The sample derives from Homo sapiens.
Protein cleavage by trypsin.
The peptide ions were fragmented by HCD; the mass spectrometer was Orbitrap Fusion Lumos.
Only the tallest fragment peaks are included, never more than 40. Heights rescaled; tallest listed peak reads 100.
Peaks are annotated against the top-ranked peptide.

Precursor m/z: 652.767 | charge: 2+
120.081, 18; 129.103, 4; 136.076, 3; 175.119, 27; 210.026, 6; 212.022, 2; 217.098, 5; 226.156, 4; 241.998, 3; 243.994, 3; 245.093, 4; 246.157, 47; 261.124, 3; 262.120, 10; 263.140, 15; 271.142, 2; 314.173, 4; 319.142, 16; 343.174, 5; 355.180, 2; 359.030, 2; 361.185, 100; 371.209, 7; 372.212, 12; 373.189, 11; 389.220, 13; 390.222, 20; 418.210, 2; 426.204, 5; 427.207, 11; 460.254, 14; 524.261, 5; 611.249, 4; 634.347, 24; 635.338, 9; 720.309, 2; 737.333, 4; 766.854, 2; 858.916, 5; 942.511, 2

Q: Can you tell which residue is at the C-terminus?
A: R = arginine.

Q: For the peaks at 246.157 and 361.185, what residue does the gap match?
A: A residue mass of 115.027, that of aspartate (D), matches the observed gap of 115.028.

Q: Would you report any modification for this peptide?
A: Yes, this peptide has oxidation on M6 and trioxidation on C7.

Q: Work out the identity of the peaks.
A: 175.12 y1, 246.16 y2, 361.19 y3, 460.25 y4, 611.25 y5, 262.12 b2, 319.14 b3, 418.21 b4, 343.17 y3-18, 245.09 b2-17, 271.14 int(NGV), 120.08 imm. F

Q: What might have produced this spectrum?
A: FNGVEM(ox)C(triox)VDAR
Est. probability: 90%

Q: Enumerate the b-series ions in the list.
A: b2, b3 and b4.

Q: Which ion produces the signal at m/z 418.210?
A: The peak at m/z 418.210 is assigned to b4, which represents the first 4 residues (FNGV), charge 1+.

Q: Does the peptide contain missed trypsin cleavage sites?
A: No, none.